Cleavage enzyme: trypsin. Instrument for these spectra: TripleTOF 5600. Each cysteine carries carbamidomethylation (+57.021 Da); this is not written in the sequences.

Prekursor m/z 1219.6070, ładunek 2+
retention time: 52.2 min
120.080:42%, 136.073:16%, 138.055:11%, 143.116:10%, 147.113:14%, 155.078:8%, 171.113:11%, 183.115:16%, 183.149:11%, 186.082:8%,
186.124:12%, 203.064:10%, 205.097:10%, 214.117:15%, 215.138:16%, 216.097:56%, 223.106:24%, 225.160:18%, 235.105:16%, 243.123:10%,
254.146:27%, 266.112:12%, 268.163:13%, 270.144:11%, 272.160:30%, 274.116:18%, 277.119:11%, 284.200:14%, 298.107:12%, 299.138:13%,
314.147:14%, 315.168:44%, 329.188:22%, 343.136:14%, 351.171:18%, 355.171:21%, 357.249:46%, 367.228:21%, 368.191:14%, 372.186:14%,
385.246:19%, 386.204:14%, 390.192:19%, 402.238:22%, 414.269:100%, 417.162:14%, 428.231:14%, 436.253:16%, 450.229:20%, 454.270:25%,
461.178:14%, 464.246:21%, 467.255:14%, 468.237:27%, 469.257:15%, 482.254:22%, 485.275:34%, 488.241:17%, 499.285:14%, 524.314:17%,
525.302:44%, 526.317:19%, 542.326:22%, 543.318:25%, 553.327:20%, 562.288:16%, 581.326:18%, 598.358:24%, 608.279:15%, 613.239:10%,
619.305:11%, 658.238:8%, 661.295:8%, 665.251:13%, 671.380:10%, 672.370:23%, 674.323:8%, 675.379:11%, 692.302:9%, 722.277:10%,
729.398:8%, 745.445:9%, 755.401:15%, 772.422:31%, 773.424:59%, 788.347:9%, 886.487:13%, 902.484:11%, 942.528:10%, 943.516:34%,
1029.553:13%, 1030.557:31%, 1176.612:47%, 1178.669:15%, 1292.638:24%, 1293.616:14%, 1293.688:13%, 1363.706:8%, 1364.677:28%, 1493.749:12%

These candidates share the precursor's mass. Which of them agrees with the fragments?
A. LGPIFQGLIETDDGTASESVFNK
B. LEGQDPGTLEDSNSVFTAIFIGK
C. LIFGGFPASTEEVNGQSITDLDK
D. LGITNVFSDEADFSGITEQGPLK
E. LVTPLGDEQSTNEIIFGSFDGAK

Answer: D
Matched b and y ions per candidate: 3 for A, 1 for B, 1 for C, 14 for D and 2 for E.

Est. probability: 0.99
Annotated peaks: immonium F (120.080) | a2 (143.116) | y1 (147.113) | b2 (171.113) | GIT internal (272.160) | b3 (284.200) | TNV internal (315.168) | y3 (357.249) | b4-18 (367.228) | b4 (385.246) | GITN internal (386.204) | y4 (414.269) | b5-17 (482.254) | b5 (499.285) | y5-17 (525.302) | y5 (542.326) | b6-17 (581.326) | b6 (598.358) | y6 (671.380) | y7-17 (755.401) | y7 (772.422) | y9 (942.528) | y10 (1029.553) | y11 (1176.612)